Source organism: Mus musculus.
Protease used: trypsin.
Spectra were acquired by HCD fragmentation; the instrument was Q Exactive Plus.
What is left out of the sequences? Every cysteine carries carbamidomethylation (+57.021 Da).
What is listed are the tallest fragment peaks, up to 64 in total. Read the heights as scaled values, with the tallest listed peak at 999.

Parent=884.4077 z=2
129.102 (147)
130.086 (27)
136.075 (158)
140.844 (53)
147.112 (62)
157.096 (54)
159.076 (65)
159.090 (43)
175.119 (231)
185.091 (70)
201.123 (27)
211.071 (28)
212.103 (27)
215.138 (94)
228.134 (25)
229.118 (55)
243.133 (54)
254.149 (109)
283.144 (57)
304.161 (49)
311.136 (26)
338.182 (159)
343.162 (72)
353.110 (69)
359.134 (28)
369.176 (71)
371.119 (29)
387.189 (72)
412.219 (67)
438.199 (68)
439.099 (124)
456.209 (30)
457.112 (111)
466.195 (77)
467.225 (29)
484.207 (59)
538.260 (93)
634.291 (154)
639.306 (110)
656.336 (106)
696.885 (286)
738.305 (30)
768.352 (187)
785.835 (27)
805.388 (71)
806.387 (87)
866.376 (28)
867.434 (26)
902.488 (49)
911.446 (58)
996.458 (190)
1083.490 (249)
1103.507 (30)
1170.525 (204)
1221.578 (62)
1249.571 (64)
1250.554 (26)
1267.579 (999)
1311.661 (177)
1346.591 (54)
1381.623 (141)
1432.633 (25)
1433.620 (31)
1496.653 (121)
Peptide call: GTLDNPSSLDETAYER
Confidence: near certain
Mods: none | Calculated mass: 1766.7959 Da | Mass error: +2.8 ppm | Intensity explained: 61% | Bonds covered: 13 of 15 | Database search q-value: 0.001 | From protein: Frataxin, mitochondrial (Fxn, O35943) | Precursor neutral mass: 1766.801 Da | Cleavage: one end was not made by the enzyme | Stretches of unproven order: G1-T2, L9-D10
Fragment ions:
mz,ion
1267.579,y11
1083.490,y9
175.119,y1
1170.525,y10
996.458,y8
768.352,y6
136.075,imm. Y
634.291,y11++
1381.623,y12
1496.653,y13
639.306,y5
254.149,b3-H2O
215.138,TL internal
538.260,y4
343.162,LDN internal
387.189,b4
369.176,b4-H2O
185.091,PS internal
159.076,b2
1249.571,y11-H2O
484.207,b5-NH3
229.118,LD internal
157.096,PS-CO internal
304.161,y2
467.225,y3
212.103,NP internal
201.123,SL internal
1250.554,y11-NH3
867.434,b9-H2O